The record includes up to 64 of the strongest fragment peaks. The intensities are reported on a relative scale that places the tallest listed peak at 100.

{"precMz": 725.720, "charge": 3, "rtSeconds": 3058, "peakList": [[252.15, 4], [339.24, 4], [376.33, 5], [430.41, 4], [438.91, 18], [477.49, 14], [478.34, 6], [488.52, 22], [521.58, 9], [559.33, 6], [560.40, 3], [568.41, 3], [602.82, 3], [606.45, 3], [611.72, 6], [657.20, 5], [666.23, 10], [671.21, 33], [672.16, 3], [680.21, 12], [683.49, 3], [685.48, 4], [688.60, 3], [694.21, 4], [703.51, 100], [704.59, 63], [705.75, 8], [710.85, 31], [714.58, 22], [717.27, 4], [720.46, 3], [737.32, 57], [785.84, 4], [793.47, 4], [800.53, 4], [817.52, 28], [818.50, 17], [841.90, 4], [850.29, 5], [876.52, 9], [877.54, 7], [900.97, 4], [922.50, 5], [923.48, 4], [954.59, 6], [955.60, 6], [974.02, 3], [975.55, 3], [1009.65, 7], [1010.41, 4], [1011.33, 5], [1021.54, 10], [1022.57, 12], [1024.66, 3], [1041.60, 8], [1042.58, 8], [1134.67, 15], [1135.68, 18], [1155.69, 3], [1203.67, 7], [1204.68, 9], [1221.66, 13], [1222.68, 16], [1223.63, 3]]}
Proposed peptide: (tmt)-ASGNYAT(fo)VISHNPETK(tmt) (prob. 0.85)
PTMs: a TMT 6/10/11-plex tag on the N-terminus, formylation on T7 and a TMT 6/10/11-plex tag on K16
Elemental formula: C89[13C]8H153N23[15N]2O31
Share of listed intensity explained: 47%
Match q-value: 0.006
Observed mass: 2174.138 Da
Order not shown by the fragments: A1-N4, Y5-A6
Assignments: 376.33: y1, 477.49: y2, 521.58: y7++, 559.33: b4, 606.45: y3, 680.21: b11++, 685.48: y4-H2O, 703.51: y4, 737.32: b12++, 793.47: b6, 817.52: y5, 818.50: y5 isotope, 922.50: b7, 923.48: b7 isotope, 954.59: y6, 1021.54: b8, 1024.66: y7-NH3, 1041.60: y7, 1134.67: b9, 1203.67: b10-H2O, 1204.68: b10-NH3, 1221.66: b10

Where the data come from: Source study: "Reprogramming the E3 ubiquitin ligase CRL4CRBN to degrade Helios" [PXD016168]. In terms of species, the sample is from Homo sapiens. Recorded for this sample: run type: fraction series; strain: Jurkat; material: cells; health: T-cell acute lymphoblastic leukemia cell line; time: 4 hours; tmt channels: vehicle (DMSO) x3, ALV1 1 µM, ALV2 1 µM; fraction: 22. Protease for the digest: trypsin. Peptides were fragmented with CID and the spectra were recorded on Orbitrap Fusion Lumos. Fragments were measured at unit resolution, so match them within 0.5 m/z.